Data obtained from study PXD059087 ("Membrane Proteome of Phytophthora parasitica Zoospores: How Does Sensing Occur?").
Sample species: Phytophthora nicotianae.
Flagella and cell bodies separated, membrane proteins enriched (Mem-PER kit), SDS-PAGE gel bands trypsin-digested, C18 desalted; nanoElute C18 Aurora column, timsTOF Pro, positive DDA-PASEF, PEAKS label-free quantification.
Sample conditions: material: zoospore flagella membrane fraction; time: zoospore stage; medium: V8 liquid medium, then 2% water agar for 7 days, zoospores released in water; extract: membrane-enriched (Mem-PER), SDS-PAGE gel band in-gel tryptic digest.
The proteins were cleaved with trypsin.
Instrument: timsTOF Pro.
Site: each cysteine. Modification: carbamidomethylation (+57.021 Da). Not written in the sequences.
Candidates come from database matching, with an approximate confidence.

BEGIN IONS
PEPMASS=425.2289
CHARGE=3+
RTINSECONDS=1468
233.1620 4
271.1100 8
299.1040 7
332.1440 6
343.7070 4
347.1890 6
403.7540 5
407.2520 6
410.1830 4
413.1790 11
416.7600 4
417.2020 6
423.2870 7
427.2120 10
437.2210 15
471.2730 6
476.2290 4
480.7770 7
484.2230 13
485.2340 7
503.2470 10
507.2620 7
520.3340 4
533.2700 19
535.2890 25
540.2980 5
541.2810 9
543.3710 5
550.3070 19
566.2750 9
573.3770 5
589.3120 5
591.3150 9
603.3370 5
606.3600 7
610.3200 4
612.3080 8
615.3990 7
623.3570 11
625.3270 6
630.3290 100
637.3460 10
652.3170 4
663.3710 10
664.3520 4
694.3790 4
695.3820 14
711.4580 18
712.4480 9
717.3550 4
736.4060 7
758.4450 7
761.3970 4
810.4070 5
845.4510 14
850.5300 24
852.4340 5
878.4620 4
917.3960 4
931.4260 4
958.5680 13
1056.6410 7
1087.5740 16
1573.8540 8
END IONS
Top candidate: WELSKPWEAK
Chance of being right: 0.95
Also possible: n/a
PTMs: none; Calculated mass: 1272.6503 Da; Neutral mass: 1272.665 Da
Labelled peaks: 347.1890 [y3+]; 413.1790 [PWE internal]; 533.2700 [y4+]; 535.2890 [y9-H2O++]; 612.3080 [y5-H2O+]; 630.3290 [y5+]; 845.4510 [y7+]; 1087.5740 [y9+]